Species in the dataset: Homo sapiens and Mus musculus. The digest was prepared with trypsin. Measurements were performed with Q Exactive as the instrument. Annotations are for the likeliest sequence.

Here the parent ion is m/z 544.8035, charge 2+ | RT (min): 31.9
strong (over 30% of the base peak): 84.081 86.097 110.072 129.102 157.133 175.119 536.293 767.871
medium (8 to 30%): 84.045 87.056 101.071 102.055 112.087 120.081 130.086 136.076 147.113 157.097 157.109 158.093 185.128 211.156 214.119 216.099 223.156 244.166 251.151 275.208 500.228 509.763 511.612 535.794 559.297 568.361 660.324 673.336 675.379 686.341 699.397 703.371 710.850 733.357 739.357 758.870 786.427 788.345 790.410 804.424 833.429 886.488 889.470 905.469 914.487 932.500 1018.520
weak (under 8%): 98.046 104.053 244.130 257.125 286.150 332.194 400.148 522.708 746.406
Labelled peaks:
| m/z | ion |
|---|---|
| 175.119 | y1 +R |
| 833.429 | y8 |
| 932.500 | y9 +V |
| 568.361 | b6 |
| 699.397 | b7 +M |
| 786.427 | b8 +S |
| 914.487 | b9 +Q |
| 157.109 | y1-H2O |
| 158.093 | y1-NH3 |
| 286.150 | y2-NH3 |
| 886.488 | a9 |
| 535.794 | parent-H2O(2+) |
| 536.293 | parent-NH3(2+) |
| 84.045 | imm Q-NH3 |
| 101.071 | imm Q |
| 104.053 | imm M |
| 112.087 | imm R-NH3 |
Interpretation: RVAAVAMSQR, fairly confident
Elemental formula: C44H81N17O13S
Calculated mass: 1087.5920 Da
Precursor mass error: +0.4 ppm
Observed mass: 1087.592 Da